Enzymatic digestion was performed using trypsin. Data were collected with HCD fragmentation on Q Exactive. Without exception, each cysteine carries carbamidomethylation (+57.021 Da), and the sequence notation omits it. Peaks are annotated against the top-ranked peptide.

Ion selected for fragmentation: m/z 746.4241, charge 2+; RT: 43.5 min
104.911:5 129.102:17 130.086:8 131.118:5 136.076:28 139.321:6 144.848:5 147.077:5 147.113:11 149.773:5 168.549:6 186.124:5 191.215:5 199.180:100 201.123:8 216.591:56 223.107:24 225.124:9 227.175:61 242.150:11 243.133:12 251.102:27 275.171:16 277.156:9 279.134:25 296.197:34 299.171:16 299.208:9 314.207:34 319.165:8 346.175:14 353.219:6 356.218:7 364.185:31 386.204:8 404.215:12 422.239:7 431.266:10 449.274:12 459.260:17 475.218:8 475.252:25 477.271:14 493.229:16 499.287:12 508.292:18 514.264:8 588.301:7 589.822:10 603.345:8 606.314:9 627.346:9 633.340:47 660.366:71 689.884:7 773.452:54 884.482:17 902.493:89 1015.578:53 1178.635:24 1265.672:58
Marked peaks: 147.113 -> y1 +K, 275.171 -> y3 +GA, 404.215 -> y4 +E, 475.252 -> y5 +A, 603.345 -> y6 +K, 660.366 -> y7 +G, 773.452 -> y8 +I, 902.493 -> y9 +E, 1015.578 -> y10 +I, 508.292 -> y10^2+, 1178.635 -> y11 +Y, 589.822 -> y11^2+, 1265.672 -> y12 +S, 633.340 -> y12^2+, 689.884 -> y13^2+ +L, 227.175 -> b2 +IL, 314.207 -> b3 +S, 477.271 -> b4 +Y, 129.102 -> y1-H2O, 130.086 -> y1-NH3, 201.123 -> y2-NH3, 386.204 -> y4-H2O, 884.482 -> y9-H2O, 499.287 -> y10-H2O^2+, 296.197 -> b3-H2O, 459.260 -> b4-H2O, 199.180 -> a2, 449.274 -> a4, 186.124 -> internal GK, 223.107 -> internal SY-CO, 225.124 -> internal IE-H2O, 243.133 -> internal IE, 251.102 -> internal SY, 277.156 -> internal YI, 299.208 -> internal IGK, 346.175 -> internal LSY-H2O, 356.218 -> internal IEI, 364.185 -> internal LSY, 493.229 -> internal SYIE, 136.076 -> immonium Y
Ranking: {"ILSYIEIGKAEGAK": "99%"}
PTMs: none
Calculated monoisotopic mass: 1490.8344 Da
Bond coverage: 12 of 13
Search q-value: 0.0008
Measured neutral mass: 1490.834 Da
Residues the ladder does not order: G12-A13